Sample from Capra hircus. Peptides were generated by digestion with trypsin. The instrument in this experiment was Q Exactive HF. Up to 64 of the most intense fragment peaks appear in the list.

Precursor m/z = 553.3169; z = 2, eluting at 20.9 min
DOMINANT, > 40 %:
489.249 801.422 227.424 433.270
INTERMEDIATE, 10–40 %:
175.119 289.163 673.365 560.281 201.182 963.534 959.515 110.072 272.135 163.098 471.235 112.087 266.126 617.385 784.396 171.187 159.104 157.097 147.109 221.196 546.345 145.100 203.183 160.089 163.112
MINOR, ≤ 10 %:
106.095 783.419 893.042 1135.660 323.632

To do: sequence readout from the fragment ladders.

The neutral mass is 1104.619 Da for the 2+ precursor at m/z 553.3169.

y series | from C-terminus | start H2O + H+ (19.018):
y1 175.119: +156.101 = R
y2 289.163: +114.044 = N
y4 489.249: +200.086 = possibly A + E
y5 560.281: +71.032 = A
y6 673.365: +113.084 = L/I
Remainder from the last y ion to MH+: 432.26 = Q with the terminal +304.21

The b-ion series, read from the N-terminus, with a start of 1.007 (one proton):
b1 433.270: +432.263 = Q with the terminal +304.21
b2 546.345: +113.075 = L/I
b3 617.385: +71.040 = A

Sequence with mass gaps: [+304.2054]-QLA[gap 200.086]NR. L = Leu or Ile.

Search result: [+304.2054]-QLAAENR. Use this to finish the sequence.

200.086: AE, 200.080 by calculation
Whole peptide: calculated 1104.619 Da, measured 1104.619.

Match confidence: 0.95
Marked peaks: 112.087: immonium R-NH3, 175.119: y1, 272.135: y2-NH3, 289.163: y2, 433.270: b1, 471.235: y4-H2O, 489.249: y4, 546.345: b2, 560.281: y5, 617.385: b3, 673.365: y6